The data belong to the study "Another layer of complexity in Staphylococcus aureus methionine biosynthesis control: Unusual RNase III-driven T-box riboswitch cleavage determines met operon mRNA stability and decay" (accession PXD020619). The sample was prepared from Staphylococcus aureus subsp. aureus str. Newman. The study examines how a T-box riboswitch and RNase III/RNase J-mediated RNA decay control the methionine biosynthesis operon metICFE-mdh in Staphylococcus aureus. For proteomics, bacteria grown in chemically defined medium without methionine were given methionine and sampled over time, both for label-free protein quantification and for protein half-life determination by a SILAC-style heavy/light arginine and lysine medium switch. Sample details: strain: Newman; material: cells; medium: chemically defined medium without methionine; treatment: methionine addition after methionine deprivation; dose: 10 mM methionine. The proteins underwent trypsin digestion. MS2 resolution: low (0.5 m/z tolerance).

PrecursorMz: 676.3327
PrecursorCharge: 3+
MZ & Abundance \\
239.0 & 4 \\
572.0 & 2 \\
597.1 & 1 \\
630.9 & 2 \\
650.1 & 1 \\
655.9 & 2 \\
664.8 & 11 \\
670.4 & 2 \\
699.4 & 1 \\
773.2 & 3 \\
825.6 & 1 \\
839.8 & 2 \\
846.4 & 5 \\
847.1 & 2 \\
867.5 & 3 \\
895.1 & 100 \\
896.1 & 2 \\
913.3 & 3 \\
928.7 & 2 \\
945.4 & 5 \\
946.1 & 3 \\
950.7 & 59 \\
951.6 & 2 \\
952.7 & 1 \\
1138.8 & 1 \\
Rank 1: HTPFFSNYR[+10.0083]PQFYFR[+10.0083]
How sure: 99%
Formula: C86[13C]12H127N17[15N]8O22
Theoretical neutral mass: 2025.9753 Da
Precursor error: +0.5 ppm
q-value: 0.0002
Source protein: Elongation factor Tu (tuf, A6QEK0)
Location: 320-334
Observed mass: 2025.976 Da
Order not shown by the fragments: F5-R9, P10-R15
Annotated peaks:
239.0 → b2
572.0 → b9-H2O++
670.4 → precursor-H2O+++
773.2 → y11++
846.4 → y12++
867.5 → y6
895.1 → y13++
945.4 → y14++